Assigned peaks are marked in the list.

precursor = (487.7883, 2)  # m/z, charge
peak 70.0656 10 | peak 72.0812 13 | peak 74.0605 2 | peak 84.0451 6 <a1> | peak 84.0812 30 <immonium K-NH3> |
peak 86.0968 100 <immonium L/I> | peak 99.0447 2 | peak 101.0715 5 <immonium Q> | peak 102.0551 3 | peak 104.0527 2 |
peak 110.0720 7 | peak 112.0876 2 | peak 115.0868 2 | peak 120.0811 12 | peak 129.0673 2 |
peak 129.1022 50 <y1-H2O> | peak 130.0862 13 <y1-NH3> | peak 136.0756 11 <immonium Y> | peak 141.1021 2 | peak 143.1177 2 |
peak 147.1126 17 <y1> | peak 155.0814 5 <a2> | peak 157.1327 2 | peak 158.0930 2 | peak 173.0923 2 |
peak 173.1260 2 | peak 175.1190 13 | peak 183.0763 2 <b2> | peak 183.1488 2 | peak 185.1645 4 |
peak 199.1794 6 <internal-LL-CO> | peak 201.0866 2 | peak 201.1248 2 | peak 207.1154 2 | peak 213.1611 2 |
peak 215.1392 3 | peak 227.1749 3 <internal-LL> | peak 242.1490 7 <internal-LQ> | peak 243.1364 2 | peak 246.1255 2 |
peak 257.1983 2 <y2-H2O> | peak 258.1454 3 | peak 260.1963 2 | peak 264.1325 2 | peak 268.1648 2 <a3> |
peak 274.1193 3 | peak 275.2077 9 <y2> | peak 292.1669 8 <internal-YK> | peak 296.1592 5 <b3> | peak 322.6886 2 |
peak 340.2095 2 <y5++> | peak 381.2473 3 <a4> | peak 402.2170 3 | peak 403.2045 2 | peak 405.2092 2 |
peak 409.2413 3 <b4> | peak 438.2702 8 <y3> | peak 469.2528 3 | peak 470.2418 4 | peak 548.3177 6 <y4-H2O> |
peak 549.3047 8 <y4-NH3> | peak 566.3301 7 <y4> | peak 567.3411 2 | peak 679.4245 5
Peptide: (-17.03)-QALLQYKK (confidence 99%)
Monoisotopic mass: 973.5597 Da
Share of listed intensity explained: 71%
Bonds covered: 6 of 7
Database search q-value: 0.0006
Protein: Peptidyl-prolyl cis-trans isomerase FKBP4 (Fkbp4, P30416)
Residues: 288-295
Protein's organism: Mus musculus
Measured neutral mass: 973.562 Da
Order not shown by the fragments: Q1-A2

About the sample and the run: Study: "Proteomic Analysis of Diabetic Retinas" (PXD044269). The sample derives from Mus musculus. Recorded for this sample: strain: C57BL/6J; material: retina; extract: global proteome (no glycan enrichment). Proteins were proteolysed with trypsin. Fragment spectra were generated by HCD and measured on LTQ Orbitrap Velos.